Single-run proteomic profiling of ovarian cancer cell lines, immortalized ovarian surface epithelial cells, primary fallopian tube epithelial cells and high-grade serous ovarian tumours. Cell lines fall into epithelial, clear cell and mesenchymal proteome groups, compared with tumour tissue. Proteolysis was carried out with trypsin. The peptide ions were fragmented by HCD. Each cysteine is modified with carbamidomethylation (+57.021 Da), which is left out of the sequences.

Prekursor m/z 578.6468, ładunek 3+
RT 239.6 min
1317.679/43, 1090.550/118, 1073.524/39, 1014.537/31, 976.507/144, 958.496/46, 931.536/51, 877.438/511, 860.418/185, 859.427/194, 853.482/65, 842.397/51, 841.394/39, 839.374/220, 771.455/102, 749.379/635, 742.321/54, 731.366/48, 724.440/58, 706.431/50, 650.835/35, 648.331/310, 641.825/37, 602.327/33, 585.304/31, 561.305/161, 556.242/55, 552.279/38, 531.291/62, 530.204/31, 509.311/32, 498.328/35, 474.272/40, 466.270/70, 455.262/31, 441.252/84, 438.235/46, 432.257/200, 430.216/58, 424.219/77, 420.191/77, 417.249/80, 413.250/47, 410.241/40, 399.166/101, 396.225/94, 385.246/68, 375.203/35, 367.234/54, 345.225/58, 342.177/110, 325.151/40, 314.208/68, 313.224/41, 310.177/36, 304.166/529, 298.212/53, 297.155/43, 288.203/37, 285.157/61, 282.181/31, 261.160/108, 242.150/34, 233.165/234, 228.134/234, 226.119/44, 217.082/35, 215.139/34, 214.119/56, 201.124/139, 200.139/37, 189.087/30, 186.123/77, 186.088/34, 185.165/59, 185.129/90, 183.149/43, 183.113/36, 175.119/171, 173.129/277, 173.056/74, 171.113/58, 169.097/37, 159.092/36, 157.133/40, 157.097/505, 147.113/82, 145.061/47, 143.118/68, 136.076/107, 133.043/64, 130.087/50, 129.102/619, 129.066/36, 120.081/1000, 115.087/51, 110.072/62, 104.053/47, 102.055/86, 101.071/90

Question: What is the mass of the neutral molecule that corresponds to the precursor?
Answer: 1732.919 Da = 3 × (m/z − 1.00728).

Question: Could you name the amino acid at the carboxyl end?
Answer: Arginine, R.

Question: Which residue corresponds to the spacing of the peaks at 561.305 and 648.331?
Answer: Subtraction gives 87.026, which matches the residue mass of serine (S) (87.032).

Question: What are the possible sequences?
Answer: [Carbamyl]-LFIGGLNVQTSESGLR
Probability: 99%

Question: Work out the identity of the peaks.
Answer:
- immonium Q, 101.07
- immonium E, 102.06
- immonium F, 120.08
- a1, 129.10
- int. IG-CO, 143.12
- int. SG, 145.06
- b1, 157.10
- int. IG, 171.11
- y1, 175.12
- int. NV-CO, 186.12
- int. TS, 189.09
- int. LN-CO, 200.14
- int. NV, 214.12
- int. SE, 217.08
- int. LN, 228.13
- int. FI-CO, 233.17
- int. FI, 261.16
- int. GLN, 285.16
- y2, 288.20
- b2, 304.17
- int. NVQ, 342.18
- y3, 345.23
- int. FIGG, 375.20
- b3, 417.25
- y8-H2O²⁺, 430.22
- y4, 432.26
- int. LNVQ, 455.26
- b4, 474.27
- b5, 531.29
- y5, 561.31
- y6, 648.33
- y13-NH3²⁺, 650.84
- y7-H2O, 731.37
- y7, 749.38
- y8-H2O, 859.43
- y8-NH3, 860.42
- y8, 877.44
- y9-H2O, 958.50
- y9, 976.51
- y10-NH3, 1073.52
- y10, 1090.55
- y13, 1317.68

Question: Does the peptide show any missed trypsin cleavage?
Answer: Zero.